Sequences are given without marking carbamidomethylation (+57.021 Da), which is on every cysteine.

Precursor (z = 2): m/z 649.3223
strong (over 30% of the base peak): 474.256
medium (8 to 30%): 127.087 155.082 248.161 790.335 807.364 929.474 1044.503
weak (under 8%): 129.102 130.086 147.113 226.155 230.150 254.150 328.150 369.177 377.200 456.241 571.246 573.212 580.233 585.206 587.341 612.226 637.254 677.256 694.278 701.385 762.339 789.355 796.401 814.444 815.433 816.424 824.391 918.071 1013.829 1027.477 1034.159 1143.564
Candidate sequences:
- GPVDNNNIPETK - 0.99
Mods: none; Precursor error: -0.7 ppm; Matched intensity: 86%; Precursor neutral mass: 1296.630 Da
Fragment annotation: 474.256 y4, 248.161 y2, 807.364 b8-NH3, 155.082 b2, 1044.503 y9, 127.087 a2, 929.474 y8, 824.391 b8, 254.150 b3, 369.177 b4, 129.102 y1-H2O, 226.155 a3, 587.341 y5, 230.150 y2-H2O, 1143.564 y10, 701.385 y6, 147.113 y1, 328.150 internal PET, 694.278 b7-NH3, 815.433 y7, 580.233 b6-NH3, 1027.477 y9-NH3, 130.086 y1-NH3, 796.401 a8, 377.200 y3

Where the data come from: Sample species: Homo sapiens. The experiment used HCD for fragmentation.